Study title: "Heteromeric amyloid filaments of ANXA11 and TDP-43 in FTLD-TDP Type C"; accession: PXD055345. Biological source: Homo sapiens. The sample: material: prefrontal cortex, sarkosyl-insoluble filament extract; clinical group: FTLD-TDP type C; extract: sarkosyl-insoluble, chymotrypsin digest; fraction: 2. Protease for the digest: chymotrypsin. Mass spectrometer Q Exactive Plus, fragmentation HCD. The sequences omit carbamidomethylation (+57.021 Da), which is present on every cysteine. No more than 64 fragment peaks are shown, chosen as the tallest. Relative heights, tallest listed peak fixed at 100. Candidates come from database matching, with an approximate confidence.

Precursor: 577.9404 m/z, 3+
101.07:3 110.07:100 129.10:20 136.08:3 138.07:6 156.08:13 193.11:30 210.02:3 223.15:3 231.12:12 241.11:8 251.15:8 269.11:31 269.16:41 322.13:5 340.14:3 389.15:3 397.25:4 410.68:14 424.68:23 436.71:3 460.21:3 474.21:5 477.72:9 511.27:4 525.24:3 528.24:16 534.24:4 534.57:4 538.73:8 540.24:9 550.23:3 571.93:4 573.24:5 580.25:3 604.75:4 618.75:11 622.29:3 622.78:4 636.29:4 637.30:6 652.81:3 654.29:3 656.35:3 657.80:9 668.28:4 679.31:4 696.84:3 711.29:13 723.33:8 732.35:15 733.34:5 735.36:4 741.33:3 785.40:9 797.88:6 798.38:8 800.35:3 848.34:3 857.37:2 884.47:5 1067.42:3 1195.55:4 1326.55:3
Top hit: HMAAQGDHVECVKHL
Estimated confidence: confident
Modifications: only the fixed ones | Formula: C72H114N24O22S2 | Share of listed intensity explained: 60% | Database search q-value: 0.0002 | Observed mass: 1730.799 Da
Fragment ions: immonium Q (101.07) | immonium H (110.07) | a2 (241.11) | y2-H2O (251.15) | b2 (269.11) | y2 (269.16) | b3-H2O (322.13) | b3 (340.14) | VEC internal (389.15) | y3 (397.25) | b8 2+ (424.68) | b9 2+ (474.21) | y8 2+ (511.27) | b10 2+ (538.73) | precursor-H2O 3+ (571.93) | b11 2+ (618.75) | y11-NH3 2+ (652.81) | y5 (656.35) | b12 2+ (668.28) | y12 2+ (696.84) | b7 (711.29) | b13-H2O 2+ (723.33) | y13 2+ (732.35) | y6 (785.40) | y14 2+ (797.88) | y14 2+ iso1 (798.38) | b8 (848.34) | y7 (884.47)